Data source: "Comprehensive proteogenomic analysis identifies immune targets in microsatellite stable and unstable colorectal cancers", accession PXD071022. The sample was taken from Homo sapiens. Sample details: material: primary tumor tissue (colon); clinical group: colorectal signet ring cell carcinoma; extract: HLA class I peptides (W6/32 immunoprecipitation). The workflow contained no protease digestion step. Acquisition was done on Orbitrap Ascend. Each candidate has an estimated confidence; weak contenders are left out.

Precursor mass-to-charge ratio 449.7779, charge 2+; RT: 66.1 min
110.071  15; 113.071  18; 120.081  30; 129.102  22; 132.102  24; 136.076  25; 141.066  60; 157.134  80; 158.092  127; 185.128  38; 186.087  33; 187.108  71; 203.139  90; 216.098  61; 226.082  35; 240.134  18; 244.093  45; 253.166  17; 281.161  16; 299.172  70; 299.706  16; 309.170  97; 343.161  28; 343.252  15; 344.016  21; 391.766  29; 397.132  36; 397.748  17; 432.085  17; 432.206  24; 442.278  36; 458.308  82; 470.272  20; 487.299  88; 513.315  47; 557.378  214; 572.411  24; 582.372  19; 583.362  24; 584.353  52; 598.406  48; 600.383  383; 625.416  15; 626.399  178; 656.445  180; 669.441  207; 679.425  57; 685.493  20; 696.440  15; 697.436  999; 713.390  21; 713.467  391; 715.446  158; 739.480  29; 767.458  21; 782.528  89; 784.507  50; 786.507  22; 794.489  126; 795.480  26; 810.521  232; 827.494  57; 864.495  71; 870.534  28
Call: GQILQRAL 70%; alternatively NALLRAQL 20%
More than one peptide fits the precursor and some of the fragments.
Identified fragments (top candidate): y1+ = 132.10 | y2+ = 203.14 | y4+ = 487.30 | y5+ = 600.38 | y6+ = 713.47 | b2+ = 186.09 | b3+ = 299.17 | b7+ = 767.46 | y2-H2O+ = 185.13 | y4-NH3+ = 470.27 | y5-NH3+ = 583.36 | y6-NH3+ = 696.44 | b3-H2O+ = 281.16 | a2+ = 158.09